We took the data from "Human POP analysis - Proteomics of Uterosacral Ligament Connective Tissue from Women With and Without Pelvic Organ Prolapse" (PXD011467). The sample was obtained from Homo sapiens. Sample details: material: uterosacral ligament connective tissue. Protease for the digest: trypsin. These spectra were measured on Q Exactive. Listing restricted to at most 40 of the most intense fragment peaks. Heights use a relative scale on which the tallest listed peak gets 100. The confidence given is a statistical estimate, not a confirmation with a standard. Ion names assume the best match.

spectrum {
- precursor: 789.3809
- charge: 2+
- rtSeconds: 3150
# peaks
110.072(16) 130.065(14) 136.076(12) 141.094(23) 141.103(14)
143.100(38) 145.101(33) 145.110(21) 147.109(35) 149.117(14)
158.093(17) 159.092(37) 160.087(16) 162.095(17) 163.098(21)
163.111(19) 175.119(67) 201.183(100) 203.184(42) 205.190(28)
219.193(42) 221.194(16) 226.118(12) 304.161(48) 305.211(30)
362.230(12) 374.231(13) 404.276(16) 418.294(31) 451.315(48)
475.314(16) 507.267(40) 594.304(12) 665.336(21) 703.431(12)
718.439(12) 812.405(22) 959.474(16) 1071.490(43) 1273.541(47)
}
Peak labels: 175.119 (y(1)), 304.161 (y(2)), 1071.490 (y(8)), 507.267 (b(2)), 594.304 (b(3)), 665.336 (b(4)), 812.405 (b(5)), 959.474 (b(6)), 158.093 (y(1)-NH3), 159.092 (Imm-W), 305.211 (cleaved tag)
Likeliest peptide: [iTRAQ8plex]-SDSAFFWEER, 99%
Chemical formula: C65[13C]7H100N17[15N]O22; Monoisotopic mass: 1576.7465 Da; Precursor mass error: +0.5 ppm; Share of listed intensity explained: 32%; Bond coverage: 7 of 9; Measured neutral mass: 1576.747 Da